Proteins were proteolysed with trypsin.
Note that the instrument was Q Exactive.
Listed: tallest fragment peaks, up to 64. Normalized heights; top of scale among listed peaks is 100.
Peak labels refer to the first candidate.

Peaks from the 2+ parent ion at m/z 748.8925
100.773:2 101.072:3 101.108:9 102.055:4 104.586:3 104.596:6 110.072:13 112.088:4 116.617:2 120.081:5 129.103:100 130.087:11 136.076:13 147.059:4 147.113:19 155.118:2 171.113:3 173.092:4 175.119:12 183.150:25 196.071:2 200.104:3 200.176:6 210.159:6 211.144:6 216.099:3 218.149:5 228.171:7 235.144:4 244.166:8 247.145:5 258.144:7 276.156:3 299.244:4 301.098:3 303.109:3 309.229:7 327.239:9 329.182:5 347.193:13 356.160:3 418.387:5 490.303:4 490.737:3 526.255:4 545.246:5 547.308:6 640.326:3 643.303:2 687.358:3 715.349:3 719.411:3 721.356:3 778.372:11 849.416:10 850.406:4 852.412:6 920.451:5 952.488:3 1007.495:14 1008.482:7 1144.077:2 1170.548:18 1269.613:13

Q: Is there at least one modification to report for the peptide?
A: Yes. To report: propionamide on C9.

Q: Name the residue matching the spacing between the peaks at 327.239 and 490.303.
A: For a gap of 163.064, the match is tyrosine (Y), with residue mass 163.063.

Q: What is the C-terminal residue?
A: Lysine, written K.

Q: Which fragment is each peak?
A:
147.113  y1+ +K
276.156  y2+ +E
347.193  y3+ +A
547.308  y5+ +SI
721.356  y6+ +C(pam)
778.372  y7+ +G
849.416  y8+ +A
920.451  y9+ +A
1007.495  y10+ +S
1170.548  y11+ +Y
1269.613  y12+ +V
228.171  b2+ +KV
327.239  b3+ +V
490.303  b4+ +Y
719.411  b7+ +SAA
129.103  y1-H2O+
130.087  y1-NH3+
258.144  y2-H2O+
329.182  y3-H2O+
210.159  b2-H2O+
211.144  b2-NH3+
309.229  b3-H2O+
101.108  a1+
200.176  a2+
299.244  a3+
200.104  int AAG
102.055  imm. E
136.076  imm. Y

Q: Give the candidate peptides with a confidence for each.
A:
1) KVVYSAAGC(pam)SIAEK 0.90